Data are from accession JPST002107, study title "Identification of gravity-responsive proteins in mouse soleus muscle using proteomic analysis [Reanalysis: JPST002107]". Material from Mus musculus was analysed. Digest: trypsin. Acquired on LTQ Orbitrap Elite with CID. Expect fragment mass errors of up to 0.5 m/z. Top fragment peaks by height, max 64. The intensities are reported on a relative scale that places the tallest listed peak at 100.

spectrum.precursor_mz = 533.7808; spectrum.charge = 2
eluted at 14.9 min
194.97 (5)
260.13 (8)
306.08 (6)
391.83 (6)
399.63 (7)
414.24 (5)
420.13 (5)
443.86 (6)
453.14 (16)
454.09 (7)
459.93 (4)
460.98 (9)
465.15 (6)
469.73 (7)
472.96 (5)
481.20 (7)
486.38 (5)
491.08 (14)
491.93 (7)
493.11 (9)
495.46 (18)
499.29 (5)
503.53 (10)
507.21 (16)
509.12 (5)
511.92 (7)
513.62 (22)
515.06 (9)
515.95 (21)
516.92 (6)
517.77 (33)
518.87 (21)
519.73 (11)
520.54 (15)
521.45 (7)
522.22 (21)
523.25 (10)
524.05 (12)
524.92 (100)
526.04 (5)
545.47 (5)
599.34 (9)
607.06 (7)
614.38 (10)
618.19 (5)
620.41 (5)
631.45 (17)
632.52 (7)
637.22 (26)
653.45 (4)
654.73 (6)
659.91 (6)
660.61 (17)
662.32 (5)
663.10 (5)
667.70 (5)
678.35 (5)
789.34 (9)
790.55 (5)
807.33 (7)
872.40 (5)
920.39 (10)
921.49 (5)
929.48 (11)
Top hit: HGEEPKELK (0.99)
Modifications: none | Share of listed intensity explained: 33% | Bonds covered: 6 of 8 | Source protein: Myomesin-3 (Myom3, A2ABU4) | Residues: 1429-1437 | Taxon: Mus musculus | Observed mass: 1065.547 Da
Annotation: [(260.13, "y2"), (614.38, "y5"), (872.40, "y7"), (929.48, "y8"), (453.14, "b4"), (678.35, "b6"), (807.33, "b7"), (920.39, "b8"), (499.29, "y4-H2O"), (306.08, "b3-H2O"), (789.34, "b7-H2O"), (522.22, "a5"), (524.92, "prec-H2O 2+"), (454.09, "b4 iso1"), (921.49, "b8 iso1")]